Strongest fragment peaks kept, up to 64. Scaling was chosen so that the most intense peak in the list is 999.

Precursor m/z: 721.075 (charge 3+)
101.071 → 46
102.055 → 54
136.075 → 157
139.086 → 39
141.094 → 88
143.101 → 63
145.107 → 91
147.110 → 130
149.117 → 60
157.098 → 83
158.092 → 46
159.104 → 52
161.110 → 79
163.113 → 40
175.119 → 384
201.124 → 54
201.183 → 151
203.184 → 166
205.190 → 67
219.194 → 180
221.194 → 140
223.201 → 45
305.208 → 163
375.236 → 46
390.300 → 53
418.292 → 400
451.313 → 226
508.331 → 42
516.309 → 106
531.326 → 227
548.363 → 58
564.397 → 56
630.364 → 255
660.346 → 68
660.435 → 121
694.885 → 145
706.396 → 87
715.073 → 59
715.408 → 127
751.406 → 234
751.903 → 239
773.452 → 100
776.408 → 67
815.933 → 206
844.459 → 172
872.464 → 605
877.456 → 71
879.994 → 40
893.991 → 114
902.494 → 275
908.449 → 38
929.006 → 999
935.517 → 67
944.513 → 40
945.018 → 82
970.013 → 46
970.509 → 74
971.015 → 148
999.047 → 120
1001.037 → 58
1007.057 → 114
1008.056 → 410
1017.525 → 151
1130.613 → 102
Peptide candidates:
1. [iTRAQ8plex]-IIESQRIDEIEGVTVR (99%)
Mods: an iTRAQ 8-plex tag on the N-terminus
Share of listed intensity explained: 51%
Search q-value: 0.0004
From protein: Uncharacterized protein (PTTT1_LOCUS39119, A0A8J9X569)
Location: 54-69
Protein's organism: Phaeodactylum tricornutum
Precursor neutral mass: 2160.203 Da
Order not fixed by the main ion series: S4-R6, I10-E11
Peaks accounted for:
175.119  y1
375.236  y3
531.326  y5
773.452  y7
902.494  y8
1017.525  y9
1130.613  y10
751.406  y13^2+
815.933  y14^2+
872.464  y15^2+
418.292  b1
660.435  b3
516.309  b6^2+
630.364  b8^2+
694.885  b9^2+
844.459  b12^2+
893.991  b13^2+
944.513  b14^2+
158.092  y1-NH3
935.517  b14-H2O^2+
390.300  a1
715.073  precursor-H2O^3+
715.408  precursor-NH3^3+
157.098  GV internal
201.124  VT internal
101.071  imm. Q
102.055  imm. E
751.903  y13^2+ iso1
945.018  b14^2+ iso1

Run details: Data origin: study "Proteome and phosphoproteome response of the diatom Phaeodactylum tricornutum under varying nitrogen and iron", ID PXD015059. The analysed material came from Phaeodactylum tricornutum. Conditions of this sample: material: cells. Digestion of the proteins employed trypsin. Instrument used: LTQ Orbitrap Velos.